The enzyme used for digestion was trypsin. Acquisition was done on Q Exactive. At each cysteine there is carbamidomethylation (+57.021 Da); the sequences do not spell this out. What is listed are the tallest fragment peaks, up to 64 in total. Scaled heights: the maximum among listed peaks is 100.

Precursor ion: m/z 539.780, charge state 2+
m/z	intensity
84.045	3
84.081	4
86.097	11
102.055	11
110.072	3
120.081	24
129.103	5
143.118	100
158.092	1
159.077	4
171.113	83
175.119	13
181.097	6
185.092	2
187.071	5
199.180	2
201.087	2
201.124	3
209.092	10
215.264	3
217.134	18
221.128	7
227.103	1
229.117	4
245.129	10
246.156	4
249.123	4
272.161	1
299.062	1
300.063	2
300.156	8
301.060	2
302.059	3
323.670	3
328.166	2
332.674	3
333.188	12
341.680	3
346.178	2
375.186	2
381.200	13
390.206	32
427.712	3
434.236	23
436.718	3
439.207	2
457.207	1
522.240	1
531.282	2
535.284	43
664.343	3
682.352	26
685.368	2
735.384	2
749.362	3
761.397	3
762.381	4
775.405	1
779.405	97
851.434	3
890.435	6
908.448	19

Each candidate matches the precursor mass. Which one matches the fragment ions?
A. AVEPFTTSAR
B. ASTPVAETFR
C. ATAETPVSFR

Answer: A
Matched b and y ions by option: 12 for A, 2 for B and 1 for C.

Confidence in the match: very high, 99%
Peak labels: [(84.045, "imm E-H2O"), (102.055, "imm E"), (120.081, "imm F"), (143.118, "a2"), (158.092, "y1-NH3"), (159.077, "int SA"), (171.113, "b2"), (175.119, "y1"), (201.124, "int VE-CO"), (209.092, "int EP-H2O"), (217.134, "int PF-CO"), (221.128, "int FT-CO"), (227.103, "int EP"), (229.117, "int VE"), (245.129, "int PF"), (246.156, "y2"), (249.123, "int FT"), (272.161, "a3"), (300.156, "b3"), (328.166, "int PFT-H2O"), (332.674, "y6-H2O²⁺"), (333.188, "y3"), (341.680, "y6²⁺"), (346.178, "int PFT"), (381.200, "y7-H2O²⁺"), (390.206, "y7²⁺"), (434.236, "y4"), (535.284, "y5"), (664.343, "y6-H2O"), (682.352, "y6"), (761.397, "y7-H2O"), (762.381, "y7-NH3"), (779.405, "y7"), (890.435, "y8-H2O"), (908.448, "y8")]